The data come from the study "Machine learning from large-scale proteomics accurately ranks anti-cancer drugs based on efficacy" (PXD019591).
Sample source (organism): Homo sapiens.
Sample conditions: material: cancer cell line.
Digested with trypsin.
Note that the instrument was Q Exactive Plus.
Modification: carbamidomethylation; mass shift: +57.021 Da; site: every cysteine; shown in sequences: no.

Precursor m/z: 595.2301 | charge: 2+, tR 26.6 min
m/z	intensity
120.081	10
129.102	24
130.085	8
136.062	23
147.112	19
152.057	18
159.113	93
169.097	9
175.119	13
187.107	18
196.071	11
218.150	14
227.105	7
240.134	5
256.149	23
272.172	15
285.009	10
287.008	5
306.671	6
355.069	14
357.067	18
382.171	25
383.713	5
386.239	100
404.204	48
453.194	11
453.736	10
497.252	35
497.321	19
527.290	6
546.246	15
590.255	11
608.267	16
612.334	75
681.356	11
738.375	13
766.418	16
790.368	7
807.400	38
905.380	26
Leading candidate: SVS(+79.97)GS(+79.97)PEPAAK
Assignment confidence: very strong
Elemental formula: C43H74N12O23P2 | Theoretical neutral mass: 1188.4465 Da | Error: -0.7 ppm | Matched intensity: 53% | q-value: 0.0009 | Neutral mass: 1188.446 Da | Order not shown by the fragments: S1-V2, S3-S5, P6-E7, P8-A9
What each peak is: 386.239 [y4], 159.113 [a2], 612.334 [y6], 905.380 [y9-H3PO4], 129.102 [y1-H2O], 147.112 [y1], 187.107 [b2], 546.246 [p-H3PO4^2+], 218.150 [y2], 738.375 [y8-H3PO4], 453.194 [y9-H3PO4^2+], 681.356 [y7-H3PO4], 169.097 [b2-H2O], 130.085 [y1-NH3], 306.671 [y6^2+], 240.134 [internal PAA]